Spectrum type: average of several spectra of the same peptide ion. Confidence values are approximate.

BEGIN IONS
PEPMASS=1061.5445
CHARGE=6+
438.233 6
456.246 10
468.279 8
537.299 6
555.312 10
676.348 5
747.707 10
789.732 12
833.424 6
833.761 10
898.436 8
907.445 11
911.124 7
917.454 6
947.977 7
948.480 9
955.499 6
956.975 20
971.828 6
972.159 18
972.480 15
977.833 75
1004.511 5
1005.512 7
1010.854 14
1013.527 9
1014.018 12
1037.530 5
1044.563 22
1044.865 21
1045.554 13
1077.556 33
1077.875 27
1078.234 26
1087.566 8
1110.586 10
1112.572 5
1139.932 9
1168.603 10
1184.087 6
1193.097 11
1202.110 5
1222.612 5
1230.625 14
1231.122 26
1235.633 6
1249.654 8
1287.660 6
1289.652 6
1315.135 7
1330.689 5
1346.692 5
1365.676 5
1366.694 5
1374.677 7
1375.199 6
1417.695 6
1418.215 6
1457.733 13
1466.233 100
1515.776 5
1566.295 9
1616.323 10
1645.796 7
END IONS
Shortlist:
- TVSWNSGALTSGVHTFPAVLQSSGLYSLSSVVTVPSSSLGTQTYIC[+57.0215]NVNHKPSNTKVDKR (prob. 0.90)
Explained intensity: 65% | Bond coverage: 20 of 59 | Residues whose order the peaks leave open: T1-F16, P17-A18, S22-G24, Y26-S27, S38-L39, T41-Q42, T43-Y44, I45-K51, P52-R60
Peak annotations:
1044.563	y9
955.499	y16²⁺
1087.566	y18²⁺
1202.110	y20²⁺
1230.625	y21²⁺
1330.689	y23²⁺
1417.695	y25²⁺
1466.233	y26²⁺
977.833	y26³⁺
1515.776	y27²⁺
1010.854	y27³⁺
1566.295	y28²⁺
1110.586	y30³⁺
1168.603	y32³⁺
1289.652	y35³⁺
1645.796	b16
907.445	b18²⁺
956.975	b19²⁺
1013.527	b20²⁺
1077.556	b21²⁺
1193.097	b24²⁺
1249.654	b25²⁺
1374.677	b27²⁺
1457.733	y26-NH3²⁺
898.436	b9-H2O
947.977	b19-H2O²⁺
948.480	b19-NH3²⁺
1004.511	b20-H2O²⁺
1112.572	b22-NH3²⁺
1184.087	b24-H2O²⁺
1365.676	b27-H2O²⁺
1014.018	b20²⁺ M+1
1045.554	y9 M+1
1231.122	y21²⁺ M+1
1375.199	b27²⁺ M+1
1418.215	y25²⁺ M+1

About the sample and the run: Which fragmentation method? HCD.